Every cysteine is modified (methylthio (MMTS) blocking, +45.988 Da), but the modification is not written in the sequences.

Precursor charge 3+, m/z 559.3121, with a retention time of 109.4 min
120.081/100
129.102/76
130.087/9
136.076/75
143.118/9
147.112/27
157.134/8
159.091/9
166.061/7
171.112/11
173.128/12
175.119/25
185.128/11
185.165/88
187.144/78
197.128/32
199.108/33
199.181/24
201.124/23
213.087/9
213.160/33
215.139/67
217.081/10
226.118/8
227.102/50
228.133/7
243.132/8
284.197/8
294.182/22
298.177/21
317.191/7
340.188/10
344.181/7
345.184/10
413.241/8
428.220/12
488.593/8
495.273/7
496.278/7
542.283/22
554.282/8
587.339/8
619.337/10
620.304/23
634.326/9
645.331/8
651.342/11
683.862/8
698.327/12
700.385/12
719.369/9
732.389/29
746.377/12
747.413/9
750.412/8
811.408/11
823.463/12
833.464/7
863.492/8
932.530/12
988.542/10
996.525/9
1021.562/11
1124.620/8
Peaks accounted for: 175.119 y1 +R | 698.327 y6 | 811.408 y7 +L | 996.525 y9 +GK | 619.337 y11++ +LQ | 683.862 y12++ +E | 732.389 y13++ +P | 488.593 y13+++ | 213.160 b2 +VL | 634.326 y6-CH4SO | 747.413 y7-CH4SO | 932.530 y9-CH4SO | 554.282 y10-NH3++ | 587.339 y11-CH4SO++ | 700.385 y13-CH4SO++ | 185.165 a2 | 340.188 LPE internal | 120.081 imm. F
Proposed peptides:
- VLPELQGKLTGM(+15.99)AFR (confident, 99%)
Mods: oxidation on M12; Formula: C75H126N20O21S; Precursor error: +1.0 ppm; Matched intensity: 32%; Cleavages seen: 7 of 14; Observed mass: 1674.914 Da

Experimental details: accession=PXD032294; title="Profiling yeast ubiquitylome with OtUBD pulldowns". Sample species: Saccharomyces cerevisiae. Proteins were proteolysed with trypsin. Mass spectrometer: Q Exactive.